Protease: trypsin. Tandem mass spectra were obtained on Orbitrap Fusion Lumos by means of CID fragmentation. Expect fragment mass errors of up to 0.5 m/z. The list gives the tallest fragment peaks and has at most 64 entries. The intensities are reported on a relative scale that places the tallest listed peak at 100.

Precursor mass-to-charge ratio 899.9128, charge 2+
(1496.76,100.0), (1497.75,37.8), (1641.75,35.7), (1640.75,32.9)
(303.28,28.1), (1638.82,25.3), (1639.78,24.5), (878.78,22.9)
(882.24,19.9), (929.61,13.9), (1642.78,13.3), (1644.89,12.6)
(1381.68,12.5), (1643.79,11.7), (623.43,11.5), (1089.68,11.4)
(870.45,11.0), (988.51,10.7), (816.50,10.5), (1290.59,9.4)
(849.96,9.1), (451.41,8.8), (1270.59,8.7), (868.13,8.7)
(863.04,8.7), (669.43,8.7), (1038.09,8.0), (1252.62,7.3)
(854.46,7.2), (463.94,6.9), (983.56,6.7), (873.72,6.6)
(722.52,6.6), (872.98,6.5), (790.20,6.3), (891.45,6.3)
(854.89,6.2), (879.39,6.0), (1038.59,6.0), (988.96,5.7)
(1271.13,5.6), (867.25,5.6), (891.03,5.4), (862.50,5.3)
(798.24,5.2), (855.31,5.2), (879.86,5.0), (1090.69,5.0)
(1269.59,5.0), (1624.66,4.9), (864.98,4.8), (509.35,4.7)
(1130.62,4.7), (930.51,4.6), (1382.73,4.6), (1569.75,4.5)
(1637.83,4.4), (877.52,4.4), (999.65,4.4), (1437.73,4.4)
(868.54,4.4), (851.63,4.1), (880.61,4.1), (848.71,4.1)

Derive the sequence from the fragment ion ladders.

The precursor appears at m/z 899.9128 with charge 2+; its neutral mass is 1797.811 Da.

y ladder, starting at 19.018 for water plus a proton, read from the C-terminus:
y2 303.28: +284.26 = tentatively F + H, or H + M(+15.99), or Q + R, order unknown
y(n) 870.45: +567.17 = an unresolved gap
y(n) 983.56: +113.11 = L/I
y(n) 1130.62: +147.06 = F
y(n) 1290.59: +159.97 = C(+57.02)
y(n) 1437.73: +147.14 = F
Difference between MH+ and the last y ion: 361.09 = G with the terminal +304.21

b ladder as read from the N-terminus, with a proton (1.007) as the base:
b2 509.35: +508.34 = tentatively F + G, or G + M(+15.99), after taking off the terminal +304.21, order unknown
b3 669.43: +160.08 = C(+57.02)
b4 816.50: +147.07 = F
b5 929.61: +113.11 = L/I
b6 1089.68: +160.07 = C(+57.02)
b7 1252.62: +162.94 = Y
b8 1381.68: +129.06 = E
b9 1496.76: +115.08 = D
b10 1624.66: +127.90 = Q
MH+ minus water minus the last b ion: 156.15 = R

matched_peptide = [TMTpro]-GFC[Carbamidomethyl]FLC[Carbamidomethyl]YEDQR; calculated_mass = 1797.814 Da. The masses do not tell L from I, so that choice is not read from the ladders.

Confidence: confident
Matched peaks: 303.28 y2, 870.45 y6, 983.56 y7, 1130.62 y8, 1290.59 y9, 1437.73 y10, 509.35 b2, 669.43 b3, 816.50 b4, 929.61 b5, 1089.68 b6, 1252.62 b7, 1381.68 b8, 1496.76 b9, 1624.66 b10, 891.03 parent-H2O++, 930.51 b5 13C, 1090.69 b6 13C, 1382.73 b8 13C, 1497.75 b9 13C